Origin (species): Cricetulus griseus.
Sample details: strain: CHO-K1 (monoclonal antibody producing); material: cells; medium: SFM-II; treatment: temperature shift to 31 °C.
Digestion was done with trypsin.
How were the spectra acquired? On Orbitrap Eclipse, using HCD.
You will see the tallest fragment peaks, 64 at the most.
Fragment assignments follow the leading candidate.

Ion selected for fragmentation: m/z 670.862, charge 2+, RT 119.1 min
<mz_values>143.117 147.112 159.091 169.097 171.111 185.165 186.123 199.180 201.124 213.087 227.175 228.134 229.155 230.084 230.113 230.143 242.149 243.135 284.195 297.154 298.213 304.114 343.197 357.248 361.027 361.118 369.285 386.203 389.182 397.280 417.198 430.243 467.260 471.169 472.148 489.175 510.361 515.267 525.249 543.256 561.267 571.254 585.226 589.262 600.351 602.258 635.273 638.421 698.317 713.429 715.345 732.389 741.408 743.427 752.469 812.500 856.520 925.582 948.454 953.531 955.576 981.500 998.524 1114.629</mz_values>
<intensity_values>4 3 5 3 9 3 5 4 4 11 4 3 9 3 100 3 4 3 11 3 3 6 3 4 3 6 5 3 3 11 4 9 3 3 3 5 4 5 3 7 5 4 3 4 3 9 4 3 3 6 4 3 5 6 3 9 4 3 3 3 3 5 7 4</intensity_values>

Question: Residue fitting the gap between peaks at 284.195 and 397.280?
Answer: Difference 113.085, in line with leucine or isoleucine (L/I) (residue mass 113.084).

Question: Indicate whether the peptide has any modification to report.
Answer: No modification to report.

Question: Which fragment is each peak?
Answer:
y2 230.11
y2-NH3 213.09
b3 284.20
b4 397.28
b2 171.11
b9 998.52
internal-NMD 361.12
a4 369.29
b9-NH3 981.50
internal-QNMD 489.18
a2 143.12
y5-H2O 571.25
b5 510.36
y5 589.26
internal-LI 227.18
internal-LI-CO 199.18
internal-LQ 242.15
internal-ALI 298.21
y3 343.20
b7 752.47
b6 638.42

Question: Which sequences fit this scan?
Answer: {"VALILQNMDLPN": "almost certain"}

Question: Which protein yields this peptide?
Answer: 1,4-alpha-glucan branching enzyme (H671_4g13223, A0A061I2D8), residues 717 to 728; it is shared, with other genes numbering 1.

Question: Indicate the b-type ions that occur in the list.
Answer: b2, b3, b4, b5, b6, b7 and b9.

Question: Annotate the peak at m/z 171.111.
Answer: m/z 171.111, ion b2, the first 2 residues (VA), charge 1+.

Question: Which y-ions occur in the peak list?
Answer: y2, y3 and y5.